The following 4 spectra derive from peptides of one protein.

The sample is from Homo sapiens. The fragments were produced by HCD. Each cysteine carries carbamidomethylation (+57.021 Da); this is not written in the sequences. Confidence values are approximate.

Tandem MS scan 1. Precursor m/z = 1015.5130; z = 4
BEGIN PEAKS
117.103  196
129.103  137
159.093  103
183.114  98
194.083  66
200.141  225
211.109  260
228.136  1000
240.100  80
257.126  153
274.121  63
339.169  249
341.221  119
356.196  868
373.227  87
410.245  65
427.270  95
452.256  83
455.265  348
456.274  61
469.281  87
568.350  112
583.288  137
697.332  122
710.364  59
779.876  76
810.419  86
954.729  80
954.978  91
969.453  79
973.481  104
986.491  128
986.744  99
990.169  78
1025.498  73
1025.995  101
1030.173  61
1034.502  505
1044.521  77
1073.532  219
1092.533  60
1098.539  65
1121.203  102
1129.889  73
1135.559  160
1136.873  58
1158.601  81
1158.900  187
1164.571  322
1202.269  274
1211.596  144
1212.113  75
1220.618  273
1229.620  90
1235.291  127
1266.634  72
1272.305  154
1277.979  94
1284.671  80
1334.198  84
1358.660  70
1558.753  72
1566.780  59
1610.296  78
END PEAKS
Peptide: VQQVLSWSYGEDVKPFKPPLSDAEFHTYLNHEGQL - firm
Peaks accounted for: 583.288 is y5 | 697.332 is y6 | 810.419 is y7 | 973.481 is y8 | 1211.596 is y10 | 1358.660 is y11 | 1558.753 is y13 | 779.876 is y13(2+) | 1034.502 is y18(2+) | 1098.539 is y19(2+) | 1220.618 is y21(2+) | 1284.671 is y22(2+) | 1334.198 is y23(2+) | 990.169 is y26(3+) | 1044.521 is y27(3+) | 1073.532 is y28(3+) | 1135.559 is y29(3+) | 1164.571 is y30(3+) | 1202.269 is y31(3+) | 1235.291 is y32(3+) | 1277.979 is y33(3+) | 228.136 is b2 | 356.196 is b3 | 455.265 is b4 | 568.350 is b5 | 1025.498 is y18-H2O(2+) | 1025.995 is y18-NH3(2+) | 1212.113 is y21-NH3(2+) | 211.109 is b2-NH3 | 339.169 is b3-NH3 | 200.141 is a2 | 427.270 is a4 | 257.126 is internal QQ | 274.121 is internal SW | 341.221 is internal QVL | 373.227 is internal KPF | 469.281 is internal QQVL | 159.093 is imm(W)

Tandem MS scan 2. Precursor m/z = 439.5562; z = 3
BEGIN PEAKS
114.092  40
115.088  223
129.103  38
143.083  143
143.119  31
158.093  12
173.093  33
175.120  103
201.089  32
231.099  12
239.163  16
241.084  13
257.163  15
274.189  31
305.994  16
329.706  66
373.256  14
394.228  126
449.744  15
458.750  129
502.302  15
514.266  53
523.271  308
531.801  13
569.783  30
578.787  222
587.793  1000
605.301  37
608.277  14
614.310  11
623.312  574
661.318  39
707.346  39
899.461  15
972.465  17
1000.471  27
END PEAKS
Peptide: AAEEEEREVVR - firm
Peaks accounted for: 175.120 is y1 | 274.189 is y2 | 373.256 is y3 | 502.302 is y4 | 329.706 is y5(2+) | 394.228 is y6(2+) | 458.750 is y7(2+) | 523.271 is y8(2+) | 587.793 is y9(2+) | 623.312 is y10(2+) | 143.083 is b2 | 158.093 is y1-NH3 | 257.163 is y2-NH3 | 899.461 is y7-NH3 | 449.744 is y7-H2O(2+) | 514.266 is y8-H2O(2+) | 578.787 is y9-H2O(2+) | 614.310 is y10-H2O(2+) | 115.088 is a2 | 173.093 is internal AE-CO | 201.089 is internal AE

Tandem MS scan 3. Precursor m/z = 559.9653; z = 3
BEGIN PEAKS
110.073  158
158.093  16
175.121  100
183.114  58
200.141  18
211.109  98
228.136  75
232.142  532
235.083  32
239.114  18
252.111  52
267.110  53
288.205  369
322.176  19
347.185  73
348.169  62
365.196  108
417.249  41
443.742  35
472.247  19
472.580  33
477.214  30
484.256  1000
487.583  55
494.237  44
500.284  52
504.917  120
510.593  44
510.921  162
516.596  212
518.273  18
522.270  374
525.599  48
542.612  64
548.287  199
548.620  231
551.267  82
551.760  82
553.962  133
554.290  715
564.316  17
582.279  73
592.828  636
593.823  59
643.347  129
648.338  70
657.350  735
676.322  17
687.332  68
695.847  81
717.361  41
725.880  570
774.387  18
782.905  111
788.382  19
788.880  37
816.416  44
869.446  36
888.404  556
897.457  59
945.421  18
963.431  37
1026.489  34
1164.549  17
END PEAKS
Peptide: LNHEGQLSRPEELR - firm
Peaks accounted for: 175.121 is y1 | 288.205 is y2 | 417.249 is y3 | 643.347 is y5 | 322.176 is y5(2+) | 443.742 is y7(2+) | 500.284 is y8(2+) | 564.316 is y9(2+) | 592.828 is y10(2+) | 657.350 is y11(2+) | 725.880 is y12(2+) | 484.256 is y12(3+) | 782.905 is y13(2+) | 522.270 is y13(3+) | 228.136 is b2 | 365.196 is b3 | 494.237 is b4 | 551.267 is b5 | 518.273 is b9(2+) | 695.847 is b12(2+) | 158.093 is y1-NH3 | 869.446 is y7-NH3 | 648.338 is y11-H2O(2+) | 717.361 is y12-NH3(2+) | 211.109 is b2-NH3 | 347.185 is b3-H2O | 348.169 is b3-NH3 | 477.214 is b4-NH3 | 774.387 is b7-H2O | 687.332 is b12-NH3(2+) | 200.141 is a2 | 553.962 is prec-H2O(3+) | 554.290 is prec-NH3(3+) | 239.114 is internal HE-CO | 252.111 is internal NH | 267.110 is internal HE | 110.073 is imm(H)

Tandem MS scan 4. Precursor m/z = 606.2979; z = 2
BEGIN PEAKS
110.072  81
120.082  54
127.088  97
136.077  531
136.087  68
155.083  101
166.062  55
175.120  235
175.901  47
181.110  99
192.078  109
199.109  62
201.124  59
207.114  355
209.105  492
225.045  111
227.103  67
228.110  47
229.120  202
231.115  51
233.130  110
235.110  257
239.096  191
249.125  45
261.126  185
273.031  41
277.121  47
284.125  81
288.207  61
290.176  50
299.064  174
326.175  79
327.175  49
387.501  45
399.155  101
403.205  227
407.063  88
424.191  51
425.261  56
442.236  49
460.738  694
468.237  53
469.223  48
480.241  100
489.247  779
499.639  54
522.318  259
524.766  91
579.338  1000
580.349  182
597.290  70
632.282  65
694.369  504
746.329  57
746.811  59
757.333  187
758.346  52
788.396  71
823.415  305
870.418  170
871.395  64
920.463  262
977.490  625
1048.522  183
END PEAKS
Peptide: YAGPEDGPHLR - firm
Peaks accounted for: 175.120 is y1 | 288.207 is y2 | 425.261 is y3 | 522.318 is y4 | 579.338 is y5 | 290.176 is y5(2+) | 694.369 is y6 | 823.415 is y7 | 920.463 is y8 | 460.738 is y8(2+) | 977.490 is y9 | 489.247 is y9(2+) | 1048.522 is y10 | 524.766 is y10(2+) | 235.110 is b2 | 403.205 is y7-H2O(2+) | 480.241 is y9-H2O(2+) | 207.114 is a2 | 597.290 is prec-H2O(2+) | 127.088 is internal GP-CO | 155.083 is internal GP | 199.109 is internal PE-CO | 227.103 is internal PE | 284.125 is internal GPE | 399.155 is internal GPED | 110.072 is imm(H) | 136.077 is imm(Y)

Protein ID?
TBC1 domain family member 25 (TBC1D25, Q3MII6).

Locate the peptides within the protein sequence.
AAEEEEREVVR (27-37), VQQVLSWSYGEDVKPFKPPLSDAEFHTYLNHEGQL (180-214), LNHEGQLSRPEELR (208-221), YAGPEDGPHLR (302-312).

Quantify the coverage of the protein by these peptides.
They cover 64 of 688 residues (9%).